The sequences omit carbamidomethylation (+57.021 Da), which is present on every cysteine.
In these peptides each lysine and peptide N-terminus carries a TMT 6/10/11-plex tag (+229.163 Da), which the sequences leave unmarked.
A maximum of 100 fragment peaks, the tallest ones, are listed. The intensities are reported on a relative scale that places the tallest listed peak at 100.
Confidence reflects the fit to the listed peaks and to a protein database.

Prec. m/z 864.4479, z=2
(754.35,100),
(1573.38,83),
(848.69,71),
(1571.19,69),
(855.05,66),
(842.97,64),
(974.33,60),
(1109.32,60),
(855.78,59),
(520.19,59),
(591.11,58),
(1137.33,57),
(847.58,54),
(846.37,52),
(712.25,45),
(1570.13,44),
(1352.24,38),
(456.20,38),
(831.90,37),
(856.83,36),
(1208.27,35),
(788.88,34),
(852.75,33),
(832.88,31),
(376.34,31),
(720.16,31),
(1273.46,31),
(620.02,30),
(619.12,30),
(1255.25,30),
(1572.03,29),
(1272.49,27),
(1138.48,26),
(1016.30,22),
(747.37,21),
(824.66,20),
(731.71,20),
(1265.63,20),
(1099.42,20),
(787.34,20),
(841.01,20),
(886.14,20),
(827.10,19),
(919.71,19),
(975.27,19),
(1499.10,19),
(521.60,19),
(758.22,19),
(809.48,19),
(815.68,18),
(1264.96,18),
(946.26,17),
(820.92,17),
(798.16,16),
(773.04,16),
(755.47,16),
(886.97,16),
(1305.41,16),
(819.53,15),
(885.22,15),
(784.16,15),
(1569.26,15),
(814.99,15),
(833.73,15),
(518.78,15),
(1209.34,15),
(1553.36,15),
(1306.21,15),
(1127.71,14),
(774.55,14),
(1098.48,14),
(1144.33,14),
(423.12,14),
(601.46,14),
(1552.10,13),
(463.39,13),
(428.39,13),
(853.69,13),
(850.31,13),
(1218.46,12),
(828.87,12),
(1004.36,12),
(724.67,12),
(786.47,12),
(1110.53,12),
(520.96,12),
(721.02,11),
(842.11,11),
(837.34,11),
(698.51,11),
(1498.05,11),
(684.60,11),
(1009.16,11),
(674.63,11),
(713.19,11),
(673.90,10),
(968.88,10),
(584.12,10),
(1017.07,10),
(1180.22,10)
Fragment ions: 376.34 is y1 | 456.20 is b2 | 520.19 is y3 | 584.12 is b3 | 591.11 is y4 | 712.25 is b4 | 713.19 is b4 13C | 754.35 is y5 | 755.47 is y5 13C | 855.05 is p-H2O++ | 885.22 is y6 | 974.33 is b6 | 975.27 is b6 13C | 1016.30 is y7 | 1137.33 is b7 | 1138.48 is b7 13C | 1144.33 is y8 | 1208.27 is b8 | 1209.34 is b8 13C | 1265.63 is b9 | 1272.49 is y9
Suggested sequence: PEQQMMYAGSK, probability 99%
Formula: C69[13C]8H124N16[15N]2O22S2
Theoretical neutral mass: 1726.8788 Da
Mass error: +1.4 ppm
Matched intensity: 29%
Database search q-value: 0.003
Measured neutral mass: 1726.881 Da
Residues whose order the peaks leave open: P1-E2

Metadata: Species listed for the study: Homo sapiens and Mus musculus. Recorded for this sample: material: hippocampus; tmt channels: Ubqln2 knockout and wild type littermates mixed; method: TMT10-plex SPS-MS3, Orbitrap Fusion; fraction: 5. Digestion: trypsin. Fragmentation used: CID. Fragment masses are of low resolution, good to about 0.5 m/z.